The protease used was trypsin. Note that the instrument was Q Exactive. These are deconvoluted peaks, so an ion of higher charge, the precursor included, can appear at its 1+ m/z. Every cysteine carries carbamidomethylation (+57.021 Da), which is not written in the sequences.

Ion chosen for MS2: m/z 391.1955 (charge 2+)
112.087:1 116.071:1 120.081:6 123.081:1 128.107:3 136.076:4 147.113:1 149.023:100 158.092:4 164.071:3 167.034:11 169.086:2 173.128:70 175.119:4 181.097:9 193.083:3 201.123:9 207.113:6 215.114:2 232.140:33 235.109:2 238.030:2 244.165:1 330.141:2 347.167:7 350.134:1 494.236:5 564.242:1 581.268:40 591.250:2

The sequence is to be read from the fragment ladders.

Charge 2+ and m/z 391.1955 put the neutral mass of the precursor at 780.376 Da.

y ladder as read from the C-terminus, with water plus a proton (19.018) as the base:
y1 175.119: +156.101 = R
y2 232.140: +57.021 = G
y3 347.167: +115.027 = D
y4 494.236: +147.069 = F
y5 581.268: +87.032 = S
Gap between the last y ion and the whole peptide (MH+): 200.12 = possibly L/I + S, or T + V

So far the sequence reads <200.12>SFDGR, with masses in place of the unread parts.

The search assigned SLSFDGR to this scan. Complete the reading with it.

200.12: SL, 200.116 by calculation
Calculated mass 780.377 Da; observed 780.376 Da.

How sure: confident, 99%
Fragment matches: 112.087 immonium R-NH3; 120.081 immonium F; 158.092 y1-NH3; 173.128 a2; 175.119 y1; 201.123 b2; 207.113 int(SF-CO); 215.114 y2-NH3; 232.140 y2; 235.109 int(SF); 330.141 y3-NH3; 347.167 y3; 350.134 int(SFD); 494.236 y4; 564.242 y5-NH3; 581.268 y5